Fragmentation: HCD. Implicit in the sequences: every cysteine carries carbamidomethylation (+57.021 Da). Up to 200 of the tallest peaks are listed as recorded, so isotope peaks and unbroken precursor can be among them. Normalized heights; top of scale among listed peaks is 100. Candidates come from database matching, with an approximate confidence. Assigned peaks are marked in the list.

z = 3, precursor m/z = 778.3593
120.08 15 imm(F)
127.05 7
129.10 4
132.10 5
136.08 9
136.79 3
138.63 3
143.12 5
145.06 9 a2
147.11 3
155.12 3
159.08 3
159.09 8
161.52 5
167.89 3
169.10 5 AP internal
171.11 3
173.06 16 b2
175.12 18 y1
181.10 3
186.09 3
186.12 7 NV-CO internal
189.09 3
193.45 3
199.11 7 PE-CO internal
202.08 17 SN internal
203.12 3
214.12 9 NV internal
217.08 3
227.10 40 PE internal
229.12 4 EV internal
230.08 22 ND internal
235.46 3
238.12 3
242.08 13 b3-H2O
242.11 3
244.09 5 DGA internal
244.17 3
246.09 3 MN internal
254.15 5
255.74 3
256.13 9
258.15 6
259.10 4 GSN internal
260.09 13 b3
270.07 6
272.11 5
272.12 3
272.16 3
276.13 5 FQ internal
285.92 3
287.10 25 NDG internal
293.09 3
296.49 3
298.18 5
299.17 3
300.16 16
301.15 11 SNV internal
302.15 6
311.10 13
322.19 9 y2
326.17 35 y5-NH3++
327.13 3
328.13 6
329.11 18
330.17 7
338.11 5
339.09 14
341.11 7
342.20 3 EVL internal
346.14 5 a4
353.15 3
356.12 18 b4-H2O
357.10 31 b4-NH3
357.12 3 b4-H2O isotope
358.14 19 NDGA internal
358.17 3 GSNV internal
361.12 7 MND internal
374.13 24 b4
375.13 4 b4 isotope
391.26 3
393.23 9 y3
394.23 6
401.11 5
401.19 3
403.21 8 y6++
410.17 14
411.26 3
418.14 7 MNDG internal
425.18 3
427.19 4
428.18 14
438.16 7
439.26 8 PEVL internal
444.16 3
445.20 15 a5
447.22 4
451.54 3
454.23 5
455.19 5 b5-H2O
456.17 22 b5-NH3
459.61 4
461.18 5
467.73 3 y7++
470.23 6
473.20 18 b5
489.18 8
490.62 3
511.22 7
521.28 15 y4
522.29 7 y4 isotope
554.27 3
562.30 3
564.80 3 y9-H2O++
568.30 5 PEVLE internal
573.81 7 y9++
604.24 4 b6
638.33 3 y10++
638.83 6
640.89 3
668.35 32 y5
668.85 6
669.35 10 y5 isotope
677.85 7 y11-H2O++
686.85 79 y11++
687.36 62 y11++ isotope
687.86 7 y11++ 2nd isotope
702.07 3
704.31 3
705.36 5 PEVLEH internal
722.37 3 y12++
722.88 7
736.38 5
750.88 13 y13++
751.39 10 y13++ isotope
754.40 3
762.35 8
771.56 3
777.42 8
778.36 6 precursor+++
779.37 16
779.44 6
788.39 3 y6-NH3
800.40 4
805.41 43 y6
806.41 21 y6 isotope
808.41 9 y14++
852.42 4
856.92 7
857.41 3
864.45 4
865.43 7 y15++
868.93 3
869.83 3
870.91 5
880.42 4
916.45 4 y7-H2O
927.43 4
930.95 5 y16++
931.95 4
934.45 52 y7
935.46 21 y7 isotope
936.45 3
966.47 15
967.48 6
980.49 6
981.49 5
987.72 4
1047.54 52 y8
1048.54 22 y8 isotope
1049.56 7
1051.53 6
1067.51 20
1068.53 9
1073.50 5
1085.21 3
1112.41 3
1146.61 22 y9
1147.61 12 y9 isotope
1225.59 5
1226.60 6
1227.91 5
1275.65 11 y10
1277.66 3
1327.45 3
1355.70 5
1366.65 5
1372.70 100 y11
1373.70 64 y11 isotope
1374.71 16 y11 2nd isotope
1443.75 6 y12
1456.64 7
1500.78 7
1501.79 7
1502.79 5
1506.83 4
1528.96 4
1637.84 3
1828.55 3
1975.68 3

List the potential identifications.
N(+0.98)GSNVMNDGAPEVLEHFQAFR
Confidence in the match: 0.99